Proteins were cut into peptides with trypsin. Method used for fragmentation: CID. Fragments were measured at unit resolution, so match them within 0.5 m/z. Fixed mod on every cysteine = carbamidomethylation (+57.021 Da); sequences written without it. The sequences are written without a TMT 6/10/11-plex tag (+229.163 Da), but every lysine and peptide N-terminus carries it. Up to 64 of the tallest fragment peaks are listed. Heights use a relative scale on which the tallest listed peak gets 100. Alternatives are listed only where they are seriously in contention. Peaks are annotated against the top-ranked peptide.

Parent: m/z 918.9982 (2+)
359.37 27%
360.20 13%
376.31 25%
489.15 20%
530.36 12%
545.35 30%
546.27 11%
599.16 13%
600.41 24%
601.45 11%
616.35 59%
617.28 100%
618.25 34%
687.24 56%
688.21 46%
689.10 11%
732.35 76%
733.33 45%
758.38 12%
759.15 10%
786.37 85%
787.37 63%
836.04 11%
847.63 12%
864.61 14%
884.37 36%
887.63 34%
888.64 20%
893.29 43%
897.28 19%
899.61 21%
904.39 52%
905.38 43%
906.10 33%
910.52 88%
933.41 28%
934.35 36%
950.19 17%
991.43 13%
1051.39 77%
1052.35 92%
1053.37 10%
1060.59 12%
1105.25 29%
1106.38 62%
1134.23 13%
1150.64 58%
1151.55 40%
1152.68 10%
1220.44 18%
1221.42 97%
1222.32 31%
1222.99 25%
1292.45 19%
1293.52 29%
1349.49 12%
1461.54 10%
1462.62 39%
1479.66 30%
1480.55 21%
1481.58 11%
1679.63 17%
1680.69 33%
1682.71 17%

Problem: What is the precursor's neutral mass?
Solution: Computed: 1835.982 Da. Method: (m/z − 1.00728) × 2.

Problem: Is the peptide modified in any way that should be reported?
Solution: Nope.

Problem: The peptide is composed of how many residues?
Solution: Number of residues: 12.

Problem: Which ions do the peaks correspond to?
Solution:
376.31 → y1
489.15 → y2
545.35 → b2
546.27 → b2 M+1
616.35 → b3
617.28 → y3
618.25 → y3 M+1
687.24 → b4
732.35 → y4
733.33 → y4 M+1
758.38 → a5
786.37 → b5
904.39 → y6
933.41 → b6
1051.39 → y7
1150.64 → y8
1151.55 → y8 M+1
1220.44 → b9
1221.42 → y9
1222.32 → y9 M+1
1461.54 → b11

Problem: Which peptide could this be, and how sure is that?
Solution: EWAAVFGDDQLK (99%)

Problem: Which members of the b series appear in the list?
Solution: b2, b3, b4, b5, b6, b9 and b11.

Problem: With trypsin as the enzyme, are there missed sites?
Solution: No, none.

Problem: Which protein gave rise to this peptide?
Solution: Islet cell autoantigen 1 (Ica1, P97411), residues 388 to 399.